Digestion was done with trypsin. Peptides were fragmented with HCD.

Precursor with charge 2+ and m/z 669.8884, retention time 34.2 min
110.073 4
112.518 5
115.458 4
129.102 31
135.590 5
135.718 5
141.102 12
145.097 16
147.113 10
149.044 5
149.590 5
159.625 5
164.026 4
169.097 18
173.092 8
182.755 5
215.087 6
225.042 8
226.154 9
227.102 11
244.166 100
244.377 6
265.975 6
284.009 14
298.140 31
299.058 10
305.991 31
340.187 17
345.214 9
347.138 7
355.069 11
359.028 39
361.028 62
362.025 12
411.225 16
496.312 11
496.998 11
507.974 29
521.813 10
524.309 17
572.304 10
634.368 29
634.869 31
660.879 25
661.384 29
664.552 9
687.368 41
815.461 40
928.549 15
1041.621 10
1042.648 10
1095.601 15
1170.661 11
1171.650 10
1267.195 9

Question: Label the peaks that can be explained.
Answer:
129.10	y1-H2O
141.10	a2
147.11	y1
169.10	b2
226.15	y2-H2O
227.10	internal PE
244.17	y2
298.14	b3
340.19	internal PEL
345.21	y3
411.23	b4
496.31	a5
524.31	b5
634.37	y12++
634.87	y12++ iso1
660.88	p-H2O++
661.38	p-H2O++ iso1
687.37	y7
815.46	y8
928.55	y9
1095.60	b11

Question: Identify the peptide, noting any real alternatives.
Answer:
#1 APELLKGEGVTPK, probability 0.99